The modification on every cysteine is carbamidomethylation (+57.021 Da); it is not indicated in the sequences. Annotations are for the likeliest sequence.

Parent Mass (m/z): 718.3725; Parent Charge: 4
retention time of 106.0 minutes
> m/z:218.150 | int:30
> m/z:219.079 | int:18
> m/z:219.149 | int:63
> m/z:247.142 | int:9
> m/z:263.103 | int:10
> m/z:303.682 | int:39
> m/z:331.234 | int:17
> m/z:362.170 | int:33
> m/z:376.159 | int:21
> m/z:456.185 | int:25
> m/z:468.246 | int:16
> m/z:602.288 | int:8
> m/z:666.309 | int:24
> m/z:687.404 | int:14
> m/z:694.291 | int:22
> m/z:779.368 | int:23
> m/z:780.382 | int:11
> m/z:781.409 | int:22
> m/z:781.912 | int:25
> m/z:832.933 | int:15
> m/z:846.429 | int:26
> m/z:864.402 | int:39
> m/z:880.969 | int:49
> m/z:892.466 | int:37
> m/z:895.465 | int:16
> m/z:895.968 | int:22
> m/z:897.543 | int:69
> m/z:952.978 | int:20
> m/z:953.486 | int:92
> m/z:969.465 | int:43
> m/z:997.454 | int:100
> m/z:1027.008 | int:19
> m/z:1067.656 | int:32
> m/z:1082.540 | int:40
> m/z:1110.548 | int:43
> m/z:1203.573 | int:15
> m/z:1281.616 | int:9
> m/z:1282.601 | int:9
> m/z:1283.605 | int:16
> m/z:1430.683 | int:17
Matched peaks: 218.150: y2+ +AK | 331.234: y3+ +L | 687.404: y6+ +EQV | 897.543: y8+ +PI | 1067.656: y10+ +GL | 880.969: y16++ | 219.079: b2+ +SM | 666.309: b6+ | 997.454: b9+ +APY | 1110.548: b10+ +I | 1027.008: b19-H2O++ | 969.465: a9+ | 1082.540: a10+ | 456.185: int(PGWD) | 468.246: int(PIEQ) | 694.291: int(PGWDTH)
Leading candidate: SMSGFRAPYIPGWDTHGLPIEQVLAK
Est. probability: 0.90
Molecular formula: C132H200N34O36S; Share of listed intensity explained: 48%; Backbone bonds with an ion: 9 of 25; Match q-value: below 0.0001; Taxon: Streptococcus mutans; Observed mass: 2869.461 Da

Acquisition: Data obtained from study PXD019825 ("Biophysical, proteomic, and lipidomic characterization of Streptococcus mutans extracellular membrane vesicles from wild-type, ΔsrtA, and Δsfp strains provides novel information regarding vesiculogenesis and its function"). Sample organism: Streptococcus mutans serotype C. Conditions of this sample: material: cytoplasmic membrane; medium: Terleckyj defined medium; genotype: wild type. The protease used was trypsin. The peptides were measured on Q Exactive HF.